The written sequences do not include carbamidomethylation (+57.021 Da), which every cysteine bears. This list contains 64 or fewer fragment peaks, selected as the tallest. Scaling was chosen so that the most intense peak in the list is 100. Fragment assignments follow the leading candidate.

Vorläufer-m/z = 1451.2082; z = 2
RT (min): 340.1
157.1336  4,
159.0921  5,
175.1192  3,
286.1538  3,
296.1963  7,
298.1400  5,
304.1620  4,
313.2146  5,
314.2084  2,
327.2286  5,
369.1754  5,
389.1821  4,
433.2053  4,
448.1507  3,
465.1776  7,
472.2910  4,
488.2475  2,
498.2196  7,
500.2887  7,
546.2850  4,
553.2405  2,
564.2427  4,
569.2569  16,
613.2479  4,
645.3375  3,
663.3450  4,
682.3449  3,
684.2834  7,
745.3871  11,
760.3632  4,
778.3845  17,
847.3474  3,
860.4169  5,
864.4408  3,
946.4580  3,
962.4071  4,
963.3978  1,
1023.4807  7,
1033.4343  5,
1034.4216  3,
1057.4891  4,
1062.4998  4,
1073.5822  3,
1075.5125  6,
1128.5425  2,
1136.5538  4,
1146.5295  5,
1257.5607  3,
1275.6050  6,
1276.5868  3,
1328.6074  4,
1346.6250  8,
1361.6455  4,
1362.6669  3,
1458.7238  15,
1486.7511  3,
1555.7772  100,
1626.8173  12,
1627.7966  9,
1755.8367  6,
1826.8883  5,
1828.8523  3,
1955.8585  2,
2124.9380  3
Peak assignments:
m/z 175.1192: y1 +R
m/z 304.1620: y2 +E
m/z 433.2053: y3 +E
m/z 546.2850: y4 +L
m/z 745.3871: y6 +AQ
m/z 860.4169: y7 +D
m/z 1023.4807: y8 +Y
m/z 1136.5538: y9 +I
m/z 1361.6455: y11 +PQ
m/z 1458.7238: y12 +P
m/z 1555.7772: y13 +P
m/z 1626.8173: y14 +A
m/z 1755.8367: y15 +E
m/z 1826.8883: y16 +A
m/z 1062.4998: y19 2+ +PAE
m/z 314.2084: b3 +ITV
m/z 500.2887: b4 +W
m/z 663.3450: b5 +Y
m/z 778.3845: b6 +D
m/z 946.4580: b8 +PA
m/z 1075.5125: b9 +E
m/z 1146.5295: b10 +A
m/z 1275.6050: b11 +E
m/z 1346.6250: b12 +A
m/z 286.1538: y2-H2O
m/z 296.1963: b3-H2O
m/z 645.3375: b5-H2O
m/z 760.3632: b6-H2O
m/z 1057.4891: b9-H2O
m/z 1128.5425: b10-H2O
m/z 1257.5607: b11-H2O
m/z 1328.6074: b12-H2O
m/z 472.2910: a4
m/z 298.1400: int PAE
m/z 369.1754: int PAEA
m/z 465.1776: int WYD
m/z 498.2196: int PAEAE
m/z 564.2427: int VWYD
m/z 569.2569: int PAEAEA
m/z 159.0921: immonium W
Peptide: ITVWYDPAEAEAPPPQIYDAQLEER
Certainty: high, 99%
Modifications: none
Chemical formula: C132H193N31O43
Calculated monoisotopic mass: 2900.3869 Da
Mass error: +5.2 ppm
Intensity explained: 79%
Bonds covered: 19 of 24
Protein: Mitogen-activated protein kinase 9 (MAPK9, P45984)
Position in protein: 321-345
Protein's organism: Homo sapiens
Precursor neutral mass: 2900.402 Da
Residues the ladder does not order: I1-V3, P7-A8, P15-Q16, A20-Q21

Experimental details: The sample originates from Homo sapiens. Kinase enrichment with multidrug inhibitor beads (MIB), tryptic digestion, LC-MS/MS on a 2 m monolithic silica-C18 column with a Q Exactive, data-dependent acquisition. Conditions of this sample: extract: multidrug inhibitor bead kinase enrichment; method: 2 m monolithic silica-C18 column, Q Exactive. Spectra were acquired by HCD fragmentation.